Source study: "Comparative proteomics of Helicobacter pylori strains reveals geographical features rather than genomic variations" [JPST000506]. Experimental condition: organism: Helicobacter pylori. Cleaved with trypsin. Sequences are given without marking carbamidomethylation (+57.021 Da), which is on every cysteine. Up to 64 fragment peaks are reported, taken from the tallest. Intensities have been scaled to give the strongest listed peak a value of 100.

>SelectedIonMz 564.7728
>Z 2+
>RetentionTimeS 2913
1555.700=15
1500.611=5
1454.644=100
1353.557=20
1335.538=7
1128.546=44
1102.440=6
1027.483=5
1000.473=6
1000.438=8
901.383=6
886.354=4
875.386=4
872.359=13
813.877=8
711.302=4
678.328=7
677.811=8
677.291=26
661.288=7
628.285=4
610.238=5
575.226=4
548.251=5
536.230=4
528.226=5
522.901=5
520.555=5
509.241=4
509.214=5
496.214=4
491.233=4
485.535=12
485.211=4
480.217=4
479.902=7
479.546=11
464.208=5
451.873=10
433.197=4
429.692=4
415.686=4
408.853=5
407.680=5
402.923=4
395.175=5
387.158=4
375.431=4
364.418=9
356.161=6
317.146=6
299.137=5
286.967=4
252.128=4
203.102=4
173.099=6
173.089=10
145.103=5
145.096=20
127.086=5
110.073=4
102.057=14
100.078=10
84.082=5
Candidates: {"KKDEHCSPK": "90%"}
Theoretical neutral mass: 1127.5393 Da | Intensity explained: 17% | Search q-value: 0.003 | Stretches of unproven order: D3-E4, C6-K9
What each peak is: 1128.546 parent, 102.057 imm(E), 872.359 y7, 1000.438 y8, 84.082 imm(K-NH3), 110.073 imm(H), 491.233 y4, 628.285 y5